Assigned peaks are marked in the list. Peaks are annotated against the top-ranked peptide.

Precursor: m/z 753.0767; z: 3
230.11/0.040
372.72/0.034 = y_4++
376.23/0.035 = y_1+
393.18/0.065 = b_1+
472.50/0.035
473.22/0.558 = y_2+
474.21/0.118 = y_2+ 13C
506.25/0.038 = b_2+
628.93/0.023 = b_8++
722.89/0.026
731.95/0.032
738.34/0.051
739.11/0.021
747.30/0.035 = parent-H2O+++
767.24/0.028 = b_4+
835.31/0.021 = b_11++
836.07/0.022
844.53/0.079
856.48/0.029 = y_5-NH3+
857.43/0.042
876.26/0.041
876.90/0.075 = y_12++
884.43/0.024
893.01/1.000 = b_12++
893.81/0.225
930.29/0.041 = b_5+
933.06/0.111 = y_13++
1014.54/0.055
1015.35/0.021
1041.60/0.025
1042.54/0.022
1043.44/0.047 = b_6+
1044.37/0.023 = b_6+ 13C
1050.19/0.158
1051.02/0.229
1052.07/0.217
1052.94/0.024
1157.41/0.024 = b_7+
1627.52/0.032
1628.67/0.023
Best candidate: (tmt)-YIC(cam)TYINVQERDPK(tmt)
Confidence in the match: very strong
PTMs: a TMT 6/10/11-plex tag on the N-terminus, carbamidomethylation on C3 and a TMT 6/10/11-plex tag on K14
Formula: C95[13C]8H163N23[15N]2O29S
Monoisotopic mass: 2256.1978 Da
Mass error: +4.6 ppm
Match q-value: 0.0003
Neutral mass: 2256.208 Da
Stretches of unproven order: C3-T4, Q9-E10

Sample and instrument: Species of origin: Homo sapiens. Conditions of this sample: material: cultured cells (cell lysate); medium: RPMI with 10% FBS. Proteolytic enzyme: trypsin. For these measurements the instrument was Orbitrap Fusion Lumos and fragmentation was done by CID. Fragment masses are of low resolution, good to about 0.5 m/z.